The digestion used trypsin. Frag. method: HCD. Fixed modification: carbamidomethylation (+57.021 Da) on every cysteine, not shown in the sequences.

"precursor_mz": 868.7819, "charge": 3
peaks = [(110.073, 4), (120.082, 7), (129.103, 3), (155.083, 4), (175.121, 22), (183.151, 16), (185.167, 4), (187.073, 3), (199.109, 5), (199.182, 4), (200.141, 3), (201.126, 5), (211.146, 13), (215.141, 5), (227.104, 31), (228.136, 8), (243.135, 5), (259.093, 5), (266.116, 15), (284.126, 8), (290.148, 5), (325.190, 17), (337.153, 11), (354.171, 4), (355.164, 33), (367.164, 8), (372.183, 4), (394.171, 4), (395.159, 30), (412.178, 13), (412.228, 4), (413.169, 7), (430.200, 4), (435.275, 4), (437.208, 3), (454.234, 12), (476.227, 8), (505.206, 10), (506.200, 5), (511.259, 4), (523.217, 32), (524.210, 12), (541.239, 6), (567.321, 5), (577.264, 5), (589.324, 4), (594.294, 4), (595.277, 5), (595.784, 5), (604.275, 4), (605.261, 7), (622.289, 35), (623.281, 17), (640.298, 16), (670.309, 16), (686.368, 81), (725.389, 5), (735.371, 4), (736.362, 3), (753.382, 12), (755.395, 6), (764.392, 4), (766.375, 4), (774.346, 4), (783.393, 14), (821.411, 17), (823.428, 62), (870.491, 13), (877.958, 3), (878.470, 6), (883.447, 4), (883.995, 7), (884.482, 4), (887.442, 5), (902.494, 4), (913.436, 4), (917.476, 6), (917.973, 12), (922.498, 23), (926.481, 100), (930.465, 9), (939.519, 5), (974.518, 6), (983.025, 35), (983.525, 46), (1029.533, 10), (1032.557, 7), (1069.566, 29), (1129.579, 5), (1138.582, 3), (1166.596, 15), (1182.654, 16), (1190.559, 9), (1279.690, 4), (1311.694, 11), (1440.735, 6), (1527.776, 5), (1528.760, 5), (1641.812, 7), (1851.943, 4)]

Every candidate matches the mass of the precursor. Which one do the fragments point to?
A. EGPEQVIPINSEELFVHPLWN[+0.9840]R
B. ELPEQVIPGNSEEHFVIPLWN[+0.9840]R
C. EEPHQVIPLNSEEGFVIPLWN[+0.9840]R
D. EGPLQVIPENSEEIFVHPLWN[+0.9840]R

A - EGPEQVIPINSEELFVHPLWN[+0.9840]R. Ion types: b and y; matched: 24 for A, 12 for B, 6 for C and 16 for D.

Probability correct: 0.99
Assignments: 110.073 imm. H, 120.082 imm. F, 155.083 GP internal, 175.121 y(1), 183.151 IP-CO internal, 187.073 b(2), 199.109 PE-CO internal, 200.141 QV-CO internal, 211.146 IP internal, 215.141 EL-CO internal, 227.104 PE internal, 228.136 QV internal, 243.135 EL internal, 259.093 EE internal, 266.116 b(3)-H2O, 284.126 b(3), 290.148 y(2), 325.190 PIN internal, 337.153 PEQ-H2O internal, 355.164 PEQ internal, 395.159 b(4)-H2O, 413.169 b(4), 454.234 PEQV internal, 476.227 y(3), 523.217 b(5)-H2O, 567.321 PEQVI internal, 622.289 b(6)-H2O, 640.298 b(6), 670.309 PINSEE internal, 686.368 y(5), 725.389 a(7), 735.371 b(7)-H2O, 736.362 b(7)-NH3, 753.382 b(7), 764.392 y(12) 2+, 821.411 y(13) 2+, 823.428 y(6), 877.958 y(14) 2+, 917.476 y(15)-H2O 2+, 917.973 y(15)-NH3 2+, 922.498 y(7), 926.481 y(15) 2+, 974.518 y(16)-NH3 2+, 983.025 y(16) 2+, 983.525 y(16) 2+ isotope, 1032.557 y(17) 2+, 1069.566 y(8), 1182.654 y(9), 1311.694 y(10), 1440.735 y(11), 1527.776 y(12), 1641.812 y(13), 1851.943 y(15)